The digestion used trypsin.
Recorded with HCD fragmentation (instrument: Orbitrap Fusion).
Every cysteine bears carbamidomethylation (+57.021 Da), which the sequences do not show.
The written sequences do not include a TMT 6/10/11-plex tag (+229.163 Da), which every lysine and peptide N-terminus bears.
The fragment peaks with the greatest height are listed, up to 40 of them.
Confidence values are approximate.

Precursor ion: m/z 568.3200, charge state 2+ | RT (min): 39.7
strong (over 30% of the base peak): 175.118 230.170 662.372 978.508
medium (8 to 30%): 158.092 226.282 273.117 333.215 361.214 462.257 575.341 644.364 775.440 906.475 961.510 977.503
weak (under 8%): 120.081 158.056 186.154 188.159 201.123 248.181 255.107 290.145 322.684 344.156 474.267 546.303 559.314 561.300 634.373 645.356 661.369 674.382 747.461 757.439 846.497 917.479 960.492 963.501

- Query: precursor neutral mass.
  Mass (neutral) 1134.625 Da, computed as (m/z − 1.00728) × 2.

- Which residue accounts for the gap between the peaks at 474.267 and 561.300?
  Subtraction gives 87.033, which matches the residue mass of serine (S) (87.032).

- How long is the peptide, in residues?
  8 residues.

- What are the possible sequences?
  MTLSLADR
Match probability: 0.99

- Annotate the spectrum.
    175.118 y1
  290.145 y2
  474.267 y4
  561.300 y5
  674.382 y6
  775.440 y7
  361.214 b1
  462.257 b2
  575.341 b3
  662.372 b4
  846.497 b6
  961.510 b7
  158.092 y1-NH3
  273.117 y2-NH3
  344.156 y3-NH3
  644.364 b4-H2O
  757.439 b5-H2O
  333.215 a1
  559.314 precursor-H2O++
  201.123 int. LS
  230.170 cleaved tag